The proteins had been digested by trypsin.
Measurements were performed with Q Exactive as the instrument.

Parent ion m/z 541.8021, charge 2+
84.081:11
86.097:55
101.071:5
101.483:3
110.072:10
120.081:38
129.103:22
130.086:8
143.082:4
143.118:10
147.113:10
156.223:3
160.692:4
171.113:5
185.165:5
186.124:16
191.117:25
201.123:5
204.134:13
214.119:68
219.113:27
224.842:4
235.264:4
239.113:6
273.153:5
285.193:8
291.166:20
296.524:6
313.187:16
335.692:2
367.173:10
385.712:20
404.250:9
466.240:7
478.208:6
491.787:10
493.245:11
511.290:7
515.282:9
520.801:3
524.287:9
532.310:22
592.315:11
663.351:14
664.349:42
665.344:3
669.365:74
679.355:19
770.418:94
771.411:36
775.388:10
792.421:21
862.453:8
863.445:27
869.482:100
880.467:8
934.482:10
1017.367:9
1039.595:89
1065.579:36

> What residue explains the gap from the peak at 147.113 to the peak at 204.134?
Spacing 57.021 -> glycine (G), residue mass 57.021.

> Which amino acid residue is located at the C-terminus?
Lysine, symbol K.

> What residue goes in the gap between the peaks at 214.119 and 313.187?
The spacing of 99.068 matches valine (V), whose residue mass is 99.068.

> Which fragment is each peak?
y1 at 147.113; y2 at 204.134; y3 at 291.166; y4 at 404.250; y5 at 532.310; y6 at 669.365; y7 at 770.418; y7(2+) at 385.712; y8 at 869.482; y9(2+) at 491.787; b2 at 214.119; b3 at 313.187; b6 at 679.355; y1-18 at 129.103; y1-17 at 130.086; y3-18 at 273.153; y5-17 at 515.282; a2 at 186.124; a3 at 285.193; VT internal at 201.123; TH internal at 239.113; THQ internal at 367.173; VTHQ internal at 466.240; imm. K-17 at 84.081; imm. L/I at 86.097; imm. Q at 101.071; imm. H at 110.072

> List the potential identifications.
[Carbamyl]-GLVTHQLSGK - 90%

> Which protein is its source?
Phosphoenolpyruvate carboxykinase (ATP) (pckA, P41033, Salmonella typhimurium), residues 106 to 115 (shared; other genes: 6).

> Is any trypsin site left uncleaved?
It has none.